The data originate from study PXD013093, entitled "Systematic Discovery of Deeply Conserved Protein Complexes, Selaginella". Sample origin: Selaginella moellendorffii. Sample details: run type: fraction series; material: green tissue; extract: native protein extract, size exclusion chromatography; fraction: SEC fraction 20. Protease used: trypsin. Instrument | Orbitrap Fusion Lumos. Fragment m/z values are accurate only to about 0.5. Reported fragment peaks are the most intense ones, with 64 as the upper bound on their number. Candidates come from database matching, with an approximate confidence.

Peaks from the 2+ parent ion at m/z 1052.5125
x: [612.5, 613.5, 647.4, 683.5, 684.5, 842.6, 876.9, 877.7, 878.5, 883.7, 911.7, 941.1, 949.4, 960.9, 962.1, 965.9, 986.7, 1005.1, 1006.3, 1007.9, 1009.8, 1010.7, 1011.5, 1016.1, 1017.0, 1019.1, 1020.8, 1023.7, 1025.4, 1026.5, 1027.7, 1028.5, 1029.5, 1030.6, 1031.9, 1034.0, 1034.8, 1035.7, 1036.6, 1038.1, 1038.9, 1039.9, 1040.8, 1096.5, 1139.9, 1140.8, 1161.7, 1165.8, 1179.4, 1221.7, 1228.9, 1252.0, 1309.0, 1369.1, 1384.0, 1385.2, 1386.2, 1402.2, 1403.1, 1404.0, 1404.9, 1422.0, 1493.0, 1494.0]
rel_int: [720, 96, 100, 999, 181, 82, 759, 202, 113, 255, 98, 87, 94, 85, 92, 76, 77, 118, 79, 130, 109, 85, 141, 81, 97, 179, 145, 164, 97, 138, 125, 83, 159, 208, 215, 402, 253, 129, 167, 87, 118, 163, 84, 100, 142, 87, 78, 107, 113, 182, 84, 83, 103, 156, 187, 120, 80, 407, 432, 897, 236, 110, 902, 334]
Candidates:
* [+42.0106]-M[+15.9949]MASSVATQQQSLAPTPAAR (75%)
* [+42.0106]-MM[+15.9949]ASSVATQQQSLAPTPAAR (15%)
The peaks do not settle the modification site.
Fragment matches (top candidate): y6 (612.5), y6+i (613.5), b6-H2O (647.4), y7 (683.5), y7+i (684.5), y9 (883.7), y11 (1139.9), y11+i (1140.8), b11 (1221.7), b14 (1493.0), b14+i (1494.0)